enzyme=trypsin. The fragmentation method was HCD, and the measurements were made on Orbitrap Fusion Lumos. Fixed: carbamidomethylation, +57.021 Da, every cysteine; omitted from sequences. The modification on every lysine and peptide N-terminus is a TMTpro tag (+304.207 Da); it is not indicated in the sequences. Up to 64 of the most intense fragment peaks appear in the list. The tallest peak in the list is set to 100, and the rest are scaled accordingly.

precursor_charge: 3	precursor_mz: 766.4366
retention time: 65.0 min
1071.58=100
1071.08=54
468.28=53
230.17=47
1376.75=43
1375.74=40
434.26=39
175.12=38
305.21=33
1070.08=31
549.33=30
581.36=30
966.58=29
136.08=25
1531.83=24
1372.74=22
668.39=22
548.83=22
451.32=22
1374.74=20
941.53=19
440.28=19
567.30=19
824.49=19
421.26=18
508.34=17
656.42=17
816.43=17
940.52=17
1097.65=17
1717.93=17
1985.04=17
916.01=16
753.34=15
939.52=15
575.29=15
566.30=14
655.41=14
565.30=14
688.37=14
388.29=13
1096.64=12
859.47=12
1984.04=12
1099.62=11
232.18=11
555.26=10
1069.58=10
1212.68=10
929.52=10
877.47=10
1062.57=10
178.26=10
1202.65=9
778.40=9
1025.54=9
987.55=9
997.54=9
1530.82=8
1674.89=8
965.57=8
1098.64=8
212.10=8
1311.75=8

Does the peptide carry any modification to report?
No, nothing to report.

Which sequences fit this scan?
YISVGYVDNKEFVR [90%]

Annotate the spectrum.
136.08 -> imm. Y | 175.12 -> y1 | 305.21 -> cleaved tag | 421.26 -> y3 | 440.28 -> a1 | 468.28 -> b1 | 548.83 -> y6^2+ | 549.33 -> y6^2+ isotope | 581.36 -> b2 | 668.39 -> b3 | 824.49 -> b5 | 965.57 -> y5-NH3 | 987.55 -> b6 | 1096.64 -> y6 | 1097.65 -> y6 isotope | 1530.82 -> y10

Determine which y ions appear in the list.
y1, y3, y6 and y10.

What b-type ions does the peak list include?
b1, b2, b3, b5 and b6.

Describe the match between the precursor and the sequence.
With a calculated m/z of 766.4310, the error comes to +7.3 ppm.